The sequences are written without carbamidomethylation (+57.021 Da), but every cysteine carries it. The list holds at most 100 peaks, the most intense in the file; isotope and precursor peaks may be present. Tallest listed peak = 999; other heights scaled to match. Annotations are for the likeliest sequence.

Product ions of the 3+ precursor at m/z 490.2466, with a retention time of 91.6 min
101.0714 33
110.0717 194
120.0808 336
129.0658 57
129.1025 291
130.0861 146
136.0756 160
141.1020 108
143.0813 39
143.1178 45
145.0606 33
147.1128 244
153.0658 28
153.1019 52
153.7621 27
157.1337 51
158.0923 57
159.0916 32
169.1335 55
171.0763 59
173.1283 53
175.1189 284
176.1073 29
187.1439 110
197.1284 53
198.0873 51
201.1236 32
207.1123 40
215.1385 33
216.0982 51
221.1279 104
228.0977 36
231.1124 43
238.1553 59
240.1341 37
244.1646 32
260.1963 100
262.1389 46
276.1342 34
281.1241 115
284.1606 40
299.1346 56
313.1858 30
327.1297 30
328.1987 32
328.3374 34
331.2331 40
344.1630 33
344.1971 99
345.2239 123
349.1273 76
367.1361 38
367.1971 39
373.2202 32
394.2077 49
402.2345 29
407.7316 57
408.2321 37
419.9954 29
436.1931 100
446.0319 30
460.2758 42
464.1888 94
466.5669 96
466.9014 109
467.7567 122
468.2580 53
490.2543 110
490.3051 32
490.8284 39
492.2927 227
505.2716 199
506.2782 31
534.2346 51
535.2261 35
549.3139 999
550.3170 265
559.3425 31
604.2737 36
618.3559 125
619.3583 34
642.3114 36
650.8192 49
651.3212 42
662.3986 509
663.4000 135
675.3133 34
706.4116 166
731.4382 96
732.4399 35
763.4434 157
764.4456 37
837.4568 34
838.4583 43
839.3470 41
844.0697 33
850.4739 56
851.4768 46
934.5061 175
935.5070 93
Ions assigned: none made
Call: unknown

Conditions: Conditions of this sample: organism: microbial mat metagenome (Epsilon- and Gammaproteobacteria); material: filamentous microbial biofilm; setting: shallow-water marine gas vent, about 3 m depth; extract: total protein, Laemmli buffer and urea, in-gel trypsin digest; method: label-free nanoLC-MS/MS, C18, Q Exactive HF, data-dependent acquisition. Protein cleavage by trypsin.